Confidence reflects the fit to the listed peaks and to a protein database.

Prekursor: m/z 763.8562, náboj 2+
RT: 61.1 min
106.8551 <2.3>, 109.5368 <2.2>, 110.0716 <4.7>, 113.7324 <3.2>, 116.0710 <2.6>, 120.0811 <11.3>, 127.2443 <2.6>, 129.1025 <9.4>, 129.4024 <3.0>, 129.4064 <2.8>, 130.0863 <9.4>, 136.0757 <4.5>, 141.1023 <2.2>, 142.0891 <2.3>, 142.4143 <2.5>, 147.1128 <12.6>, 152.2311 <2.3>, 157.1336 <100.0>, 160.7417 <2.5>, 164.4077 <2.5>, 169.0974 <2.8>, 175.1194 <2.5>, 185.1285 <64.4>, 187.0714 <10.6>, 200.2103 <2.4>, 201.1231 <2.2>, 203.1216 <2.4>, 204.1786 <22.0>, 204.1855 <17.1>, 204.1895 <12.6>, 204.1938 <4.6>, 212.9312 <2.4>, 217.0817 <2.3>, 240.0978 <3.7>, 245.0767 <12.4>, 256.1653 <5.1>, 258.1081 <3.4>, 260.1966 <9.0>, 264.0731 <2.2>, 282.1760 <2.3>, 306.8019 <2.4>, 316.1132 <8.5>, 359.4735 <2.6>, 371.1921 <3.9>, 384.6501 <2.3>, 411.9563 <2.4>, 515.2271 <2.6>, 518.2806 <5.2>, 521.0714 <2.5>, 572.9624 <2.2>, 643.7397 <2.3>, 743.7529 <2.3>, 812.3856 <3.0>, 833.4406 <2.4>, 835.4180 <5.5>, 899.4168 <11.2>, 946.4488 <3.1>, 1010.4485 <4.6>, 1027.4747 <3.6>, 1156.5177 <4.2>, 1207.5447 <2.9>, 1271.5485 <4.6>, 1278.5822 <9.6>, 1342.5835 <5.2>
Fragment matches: Imm-F (120.0811) | y1-H2O (129.1025) | y1-NH3 (130.0863) | y1 (147.1128) | a2 (157.1336) | b2 (185.1285) | internal AD (187.0714) | internal DE-CO (217.0817) | internal EQ-H2O (240.0978) | internal DE (245.0767) | b3 (256.1653) | internal EQ (258.1081) | y2 (260.1966) | internal ADE (316.1132) | b4 (371.1921) | y4 (518.2806) | y6 (812.3856) | y7-CH4SO (835.4180) | y7 (899.4168) | y8-NH3 (1010.4485) | y8 (1027.4747) | y9 (1156.5177) | y10-CH4SO (1207.5447) | y10 (1271.5485) | y11-CH4SO (1278.5822) | y11 (1342.5835)
Matches:
* AIADEQSFM[Oxidation]EELK (confidence 99%)
PTMs: oxidation on M9
Calculated mass: 1525.6970 Da
Mass error: +0.5 ppm
Explained intensity: 69%
Bond coverage: 9 of 12
Precursor neutral mass: 1525.698 Da

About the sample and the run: Digestion enzyme: trypsin. Spectra were acquired on Q Exactive.